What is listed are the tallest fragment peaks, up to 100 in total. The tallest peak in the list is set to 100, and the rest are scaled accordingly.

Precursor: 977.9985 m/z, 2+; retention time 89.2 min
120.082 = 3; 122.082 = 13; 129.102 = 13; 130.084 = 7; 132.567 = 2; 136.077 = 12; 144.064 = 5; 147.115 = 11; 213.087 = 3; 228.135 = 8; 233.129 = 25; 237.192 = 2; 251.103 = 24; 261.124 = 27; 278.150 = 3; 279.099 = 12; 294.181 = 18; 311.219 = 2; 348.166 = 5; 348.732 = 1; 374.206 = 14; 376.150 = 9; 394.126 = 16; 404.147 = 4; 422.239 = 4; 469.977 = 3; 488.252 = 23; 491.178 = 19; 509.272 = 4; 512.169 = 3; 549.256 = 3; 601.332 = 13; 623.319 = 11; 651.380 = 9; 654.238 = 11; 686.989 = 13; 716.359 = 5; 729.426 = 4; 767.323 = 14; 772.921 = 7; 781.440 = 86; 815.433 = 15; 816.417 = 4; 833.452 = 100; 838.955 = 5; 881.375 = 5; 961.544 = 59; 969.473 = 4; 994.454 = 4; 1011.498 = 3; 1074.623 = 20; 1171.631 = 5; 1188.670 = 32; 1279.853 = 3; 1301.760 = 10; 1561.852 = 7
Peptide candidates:
- DYDPYLNIKPINSQFK, 0.99
Mods: none
Formula: C91H135N21O27
Calculated monoisotopic mass: 1953.9836 Da
Share of listed intensity explained: 91%
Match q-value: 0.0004
Peak assignments: {"147.115": "y1", "294.181": "y2", "422.239": "y3", "509.272": "y4", "623.319": "y5", "833.452": "y7", "961.544": "y8", "1074.623": "y9", "1188.670": "y10", "1301.760": "y11", "651.380": "y11^2", "1561.852": "y13", "781.440": "y13^2", "838.955": "y14^2", "279.099": "b2", "394.126": "b3", "491.178": "b4", "654.238": "b5", "767.323": "b6", "881.375": "b7", "994.454": "b8", "129.102": "y1-H2O", "130.084": "y1-NH3", "815.433": "y7-H2O", "816.417": "y7-NH3", "1171.631": "y10-NH3", "772.921": "y13-NH3^2", "251.103": "a2", "969.473": "precursor-NH3^2", "213.087": "internal DP", "228.135": "internal LN", "233.129": "internal PY-CO", "261.124": "internal PY", "374.206": "internal PYL", "376.150": "internal YDP", "488.252": "internal PYLN", "601.332": "internal PYLNI", "729.426": "internal PYLNIK", "120.082": "Imm-F", "136.077": "Imm-Y"}

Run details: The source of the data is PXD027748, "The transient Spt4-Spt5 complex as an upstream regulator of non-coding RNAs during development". The sample derives from Paramecium tetraurelia. Sample conditions: material: whole-cell extract; time: beginning of sexual cycle (meiosis); medium: WGP medium, then starved; extract: anti-FLAG immunoprecipitate. Digestion protease: trypsin. Instrument: Q Exactive.